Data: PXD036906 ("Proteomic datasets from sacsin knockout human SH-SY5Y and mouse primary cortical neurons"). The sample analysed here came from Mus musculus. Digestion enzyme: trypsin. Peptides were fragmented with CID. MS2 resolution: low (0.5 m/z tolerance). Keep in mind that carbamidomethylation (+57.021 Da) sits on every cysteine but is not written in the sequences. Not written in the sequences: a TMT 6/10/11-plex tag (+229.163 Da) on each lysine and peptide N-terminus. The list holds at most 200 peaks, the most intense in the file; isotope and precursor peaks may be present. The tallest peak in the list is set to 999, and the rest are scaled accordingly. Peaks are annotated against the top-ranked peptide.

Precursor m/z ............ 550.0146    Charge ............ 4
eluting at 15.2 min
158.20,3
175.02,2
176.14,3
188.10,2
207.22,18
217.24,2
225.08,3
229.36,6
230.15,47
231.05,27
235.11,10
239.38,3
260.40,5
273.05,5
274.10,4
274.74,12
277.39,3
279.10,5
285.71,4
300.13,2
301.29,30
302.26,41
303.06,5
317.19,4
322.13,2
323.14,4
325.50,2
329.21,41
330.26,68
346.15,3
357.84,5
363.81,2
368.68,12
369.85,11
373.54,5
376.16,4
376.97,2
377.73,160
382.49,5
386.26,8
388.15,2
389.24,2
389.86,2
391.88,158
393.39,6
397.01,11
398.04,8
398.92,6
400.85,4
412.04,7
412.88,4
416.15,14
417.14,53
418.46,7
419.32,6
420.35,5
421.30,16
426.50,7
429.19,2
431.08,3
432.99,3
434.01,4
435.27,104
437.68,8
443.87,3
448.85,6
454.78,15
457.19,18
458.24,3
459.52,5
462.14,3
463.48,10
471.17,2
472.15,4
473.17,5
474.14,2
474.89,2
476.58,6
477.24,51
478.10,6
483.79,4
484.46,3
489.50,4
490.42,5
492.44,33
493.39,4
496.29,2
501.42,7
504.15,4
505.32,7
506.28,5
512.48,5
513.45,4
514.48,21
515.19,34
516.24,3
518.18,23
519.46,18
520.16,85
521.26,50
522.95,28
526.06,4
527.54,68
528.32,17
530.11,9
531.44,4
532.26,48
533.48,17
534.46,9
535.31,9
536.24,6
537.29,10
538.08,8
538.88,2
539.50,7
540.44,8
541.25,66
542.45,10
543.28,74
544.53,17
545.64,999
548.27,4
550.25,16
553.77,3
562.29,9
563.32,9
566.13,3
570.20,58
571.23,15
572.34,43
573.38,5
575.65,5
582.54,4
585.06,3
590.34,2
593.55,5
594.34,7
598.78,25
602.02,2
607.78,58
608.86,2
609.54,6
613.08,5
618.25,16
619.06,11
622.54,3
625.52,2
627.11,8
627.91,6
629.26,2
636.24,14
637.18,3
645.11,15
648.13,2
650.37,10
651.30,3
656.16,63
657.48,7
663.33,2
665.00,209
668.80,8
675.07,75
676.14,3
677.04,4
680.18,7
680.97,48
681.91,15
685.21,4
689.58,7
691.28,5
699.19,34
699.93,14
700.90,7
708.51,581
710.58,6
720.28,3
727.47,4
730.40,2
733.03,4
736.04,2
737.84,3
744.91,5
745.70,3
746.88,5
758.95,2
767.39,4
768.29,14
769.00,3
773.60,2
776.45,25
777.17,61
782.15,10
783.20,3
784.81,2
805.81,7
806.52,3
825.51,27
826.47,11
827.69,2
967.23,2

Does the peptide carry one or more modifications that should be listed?
No reportable modification.

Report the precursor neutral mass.
It comes to 2196.029 Da, via (m/z − 1.00728) × 4.

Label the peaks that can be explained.
570.20 y6, 492.44 y9^2 +PCR, 572.34 y10^2 +C, 665.00 y12^2 +GQ, 708.51 y13^2 +S, 777.17 y14^2 +H, 825.51 y15^2 +P, 477.24 b2 +SC, 391.88 b5^2 +APH, 435.27 b6^2 +S, 607.78 b9^2 +GQC, 520.16 a3, 545.64 precursor-H2O^4, 478.10 b2 iso1, 571.23 y6 iso1

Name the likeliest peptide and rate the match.
SCAPHSGQCPCRPGALGR - 99%

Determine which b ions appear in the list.
b2, b5, b6 and b9.

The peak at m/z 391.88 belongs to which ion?
m/z 391.88 represents b5^2, namely the first 5 residues (SCAPH), charge 2+.

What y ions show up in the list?
y6, y9, y10, y12, y13, y14 and y15.

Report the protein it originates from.
Cadherin EGF LAG seven-pass G-type receptor 3 (Celsr3, Q91ZI0), residues 2077 to 2094.